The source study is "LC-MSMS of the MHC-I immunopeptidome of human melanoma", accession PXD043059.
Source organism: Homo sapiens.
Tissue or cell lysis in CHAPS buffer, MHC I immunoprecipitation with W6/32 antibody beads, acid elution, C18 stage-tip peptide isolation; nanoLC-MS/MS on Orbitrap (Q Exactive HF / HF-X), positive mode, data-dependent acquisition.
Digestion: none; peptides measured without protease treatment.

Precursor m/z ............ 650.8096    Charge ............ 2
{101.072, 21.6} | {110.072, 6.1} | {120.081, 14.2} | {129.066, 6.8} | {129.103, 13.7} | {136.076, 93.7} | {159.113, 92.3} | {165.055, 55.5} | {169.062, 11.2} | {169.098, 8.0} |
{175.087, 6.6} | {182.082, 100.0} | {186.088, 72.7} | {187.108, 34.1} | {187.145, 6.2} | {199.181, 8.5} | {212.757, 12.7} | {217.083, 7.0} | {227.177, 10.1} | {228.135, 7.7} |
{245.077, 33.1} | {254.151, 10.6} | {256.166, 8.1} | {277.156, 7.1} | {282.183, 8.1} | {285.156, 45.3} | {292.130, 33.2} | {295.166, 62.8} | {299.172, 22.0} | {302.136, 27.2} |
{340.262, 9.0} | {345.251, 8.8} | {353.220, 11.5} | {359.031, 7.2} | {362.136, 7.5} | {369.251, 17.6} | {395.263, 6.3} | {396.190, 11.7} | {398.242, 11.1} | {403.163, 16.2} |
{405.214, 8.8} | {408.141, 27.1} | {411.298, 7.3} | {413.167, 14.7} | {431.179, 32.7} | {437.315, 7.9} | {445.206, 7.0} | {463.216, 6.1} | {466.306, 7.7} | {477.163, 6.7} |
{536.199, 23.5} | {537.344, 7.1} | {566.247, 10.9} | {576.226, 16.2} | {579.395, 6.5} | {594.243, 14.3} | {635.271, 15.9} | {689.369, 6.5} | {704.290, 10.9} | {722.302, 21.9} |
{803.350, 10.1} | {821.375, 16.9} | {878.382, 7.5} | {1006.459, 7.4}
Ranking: {"SVDEYQVGQLY": "high, 99%"}
PTMs: none
Formula: C58H85N13O21
Monoisotopic mass: 1299.5983 Da
Share of listed intensity explained: 70%
Bonds covered: 8 of 10
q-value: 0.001
Protein: Phosphatidylinositol transfer protein alpha isoform (PITPNA, Q00169)
Peak annotations: Imm-Q 101.072; Imm-Y 136.076; a2 159.113; b2-H2O 169.098; y1 182.082; internal GQ 186.088; b2 187.108; internal DE-CO 217.083; internal QV 228.135; internal DE 245.077; y2-H2O 277.156; internal QVG 285.156; internal YQ 292.130; y2 295.166; internal GQL 299.172; b3 302.136; internal VGQL 398.242; y3-H2O 405.214; internal DEY 408.141; b4-H2O 413.167; b4 431.179; y4-NH3 463.216; internal DEYQ 536.199; a5 566.247; b5 594.243; b6-H2O 704.290; b6 722.302; b7 821.375; b9 1006.459